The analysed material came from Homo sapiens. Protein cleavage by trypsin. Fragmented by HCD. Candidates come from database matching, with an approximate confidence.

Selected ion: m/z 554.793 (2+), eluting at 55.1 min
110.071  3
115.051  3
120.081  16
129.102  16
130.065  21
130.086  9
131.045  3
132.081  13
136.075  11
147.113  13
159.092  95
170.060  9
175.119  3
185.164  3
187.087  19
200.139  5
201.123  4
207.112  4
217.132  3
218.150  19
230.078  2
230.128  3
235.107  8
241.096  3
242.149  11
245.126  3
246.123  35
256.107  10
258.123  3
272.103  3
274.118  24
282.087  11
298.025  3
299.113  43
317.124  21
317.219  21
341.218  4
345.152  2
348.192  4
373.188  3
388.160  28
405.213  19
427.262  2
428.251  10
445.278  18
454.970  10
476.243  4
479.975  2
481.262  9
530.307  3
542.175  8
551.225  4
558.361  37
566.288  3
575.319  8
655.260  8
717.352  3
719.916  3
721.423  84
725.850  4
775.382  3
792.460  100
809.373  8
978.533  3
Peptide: [Carbamyl]-SWAYLQVAK
Confidence: near certain
Chemical formula: C52H77N13O14
Monoisotopic mass: 1107.5713 Da
Share of listed intensity explained: 70%
Measured neutral mass: 1107.571 Da
Residues the ladder does not order: none
Ion assignments: y_1-18 129.102, y_1-17 130.086, b_1 131.045, immonium Y 136.075, y_1 147.113, immonium W 159.092, y_2-18 200.139, y_2-17 201.123, int(AY-28) 207.112, y_2 218.150, int(WA-28) 230.128, int(AY) 235.107, int(LQ) 242.149, int(WA) 258.123, b_2-18 299.113, b_2 317.124, y_3 317.219, int(LQV) 341.218, int(AYL) 348.192, b_3 388.160, int(YLQ) 405.213, y_4-17 428.251, y_4 445.278, y_8-17^2 481.262, b_4 551.225, y_5 558.361, y_6 721.423, y_7 792.460, y_8 978.533